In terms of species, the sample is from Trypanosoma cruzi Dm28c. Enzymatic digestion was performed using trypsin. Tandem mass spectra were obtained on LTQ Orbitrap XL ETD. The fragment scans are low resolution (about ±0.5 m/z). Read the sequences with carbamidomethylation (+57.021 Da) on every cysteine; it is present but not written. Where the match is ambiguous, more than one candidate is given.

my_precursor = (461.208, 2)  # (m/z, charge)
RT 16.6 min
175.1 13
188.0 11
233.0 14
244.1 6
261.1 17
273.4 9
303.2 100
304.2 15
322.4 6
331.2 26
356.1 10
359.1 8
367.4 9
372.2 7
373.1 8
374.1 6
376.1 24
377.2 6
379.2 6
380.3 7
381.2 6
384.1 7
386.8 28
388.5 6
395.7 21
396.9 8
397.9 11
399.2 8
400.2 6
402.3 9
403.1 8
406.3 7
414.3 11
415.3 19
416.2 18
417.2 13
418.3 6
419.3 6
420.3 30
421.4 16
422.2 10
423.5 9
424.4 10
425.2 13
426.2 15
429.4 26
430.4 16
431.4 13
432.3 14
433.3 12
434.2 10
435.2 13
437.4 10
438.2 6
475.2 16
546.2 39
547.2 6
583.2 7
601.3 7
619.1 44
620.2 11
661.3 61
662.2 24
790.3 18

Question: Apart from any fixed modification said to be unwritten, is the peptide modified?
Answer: None.

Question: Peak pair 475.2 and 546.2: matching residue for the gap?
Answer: Gap 71.0: alanine (A), residue mass 71.0.

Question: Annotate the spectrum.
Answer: 175.1 is y1, 303.2 is y2, 475.2 is y4, 546.2 is y5, 661.3 is y6, 331.2 is y6++, 790.3 is y7, 395.7 is y7++, 261.1 is b2, 376.1 is b3, 619.1 is b6, 359.1 is b3-NH3, 233.0 is a2, 377.2 is b3 M+1, 547.2 is y5 M+1, 620.2 is b6 M+1, 662.2 is y6 M+1

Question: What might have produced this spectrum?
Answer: MEDAGDKR
Posterior probability: 0.99
Close rivals: none

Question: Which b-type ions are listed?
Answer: b2, b3 and b6.

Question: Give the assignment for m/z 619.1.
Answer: You are looking at b6 at m/z 619.1, which corresponds to the first 6 residues (MEDAGD), charge 1+.